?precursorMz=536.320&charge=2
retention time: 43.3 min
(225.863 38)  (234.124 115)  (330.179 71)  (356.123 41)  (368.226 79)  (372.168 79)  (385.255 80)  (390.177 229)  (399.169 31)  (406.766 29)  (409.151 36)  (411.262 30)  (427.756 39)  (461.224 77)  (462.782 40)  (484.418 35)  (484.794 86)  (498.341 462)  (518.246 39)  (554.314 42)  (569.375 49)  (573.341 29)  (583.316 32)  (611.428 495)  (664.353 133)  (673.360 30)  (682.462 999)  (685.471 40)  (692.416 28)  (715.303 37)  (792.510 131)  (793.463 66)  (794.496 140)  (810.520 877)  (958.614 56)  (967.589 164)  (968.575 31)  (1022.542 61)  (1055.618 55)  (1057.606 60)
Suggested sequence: NFQAILPLR (confidence 99%)
PTMs: none | Chemical formula: C50H82N14O12 | Theoretical neutral mass: 1070.6237 Da | Cleavages seen: 5 of 8
Interpreted peaks:
234.124: a2
368.226: y3-NH3
372.168: b3-H2O
385.255: y3
390.177: b3
498.341: y4
611.428: y5
682.462: y6
810.520: y7

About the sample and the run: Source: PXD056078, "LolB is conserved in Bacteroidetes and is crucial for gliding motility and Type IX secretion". Sample: Flavobacterium johnsoniae. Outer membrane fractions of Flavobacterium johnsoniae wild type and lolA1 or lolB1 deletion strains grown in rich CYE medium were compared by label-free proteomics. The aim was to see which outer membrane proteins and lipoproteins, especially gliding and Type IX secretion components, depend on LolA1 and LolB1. The digesting enzyme was trypsin. Spectra from timsTOF Pro.